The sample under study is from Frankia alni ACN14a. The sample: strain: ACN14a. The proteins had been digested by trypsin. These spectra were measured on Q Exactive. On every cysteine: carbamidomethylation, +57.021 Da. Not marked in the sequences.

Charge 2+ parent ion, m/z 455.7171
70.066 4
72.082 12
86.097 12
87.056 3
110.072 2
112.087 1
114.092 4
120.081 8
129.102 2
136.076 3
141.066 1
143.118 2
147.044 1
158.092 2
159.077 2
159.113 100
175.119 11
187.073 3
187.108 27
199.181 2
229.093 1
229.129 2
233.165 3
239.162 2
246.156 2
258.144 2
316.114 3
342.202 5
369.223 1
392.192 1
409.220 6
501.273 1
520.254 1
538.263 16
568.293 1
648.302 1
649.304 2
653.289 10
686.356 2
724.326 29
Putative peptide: SVADEYAR 99%
Modifications: none; Molecular formula: C38H59N11O15; Calculated monoisotopic mass: 909.4192 Da; Explained intensity: 79%; Cleavages seen: 6 of 7; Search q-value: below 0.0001; Protein: 3-oxoacyl-[acyl-carrier-protein] reductase (FRAAL3528, Q0RJY9); Location: 164-171; Order not fixed by the main ion series: S1-V2
Fragment ions:
70.066 4 ?
72.082 12 imm. V
86.097 12 ?
87.056 3 ?
110.072 2 ?
112.087 1 imm. R-NH3
114.092 4 ?
120.081 8 ?
129.102 2 ?
136.076 3 imm. Y
141.066 1 ?
143.118 2 ?
147.044 1 ?
158.092 2 y1-NH3
159.077 2 internal AD-CO
159.113 100 a2
175.119 11 y1
187.073 3 internal AD
187.108 27 b2
199.181 2 ?
229.093 1 ?
229.129 2 y2-NH3
233.165 3 ?
239.162 2 ?
246.156 2 y2
258.144 2 b3
316.114 3 internal ADE
342.202 5 ?
369.223 1 ?
392.192 1 y3-NH3
409.220 6 y3
501.273 1 ?
520.254 1 y4-H2O
538.263 16 y4
568.293 1 ?
648.302 1 ?
649.304 2 ?
653.289 10 y5
686.356 2 ?
724.326 29 y6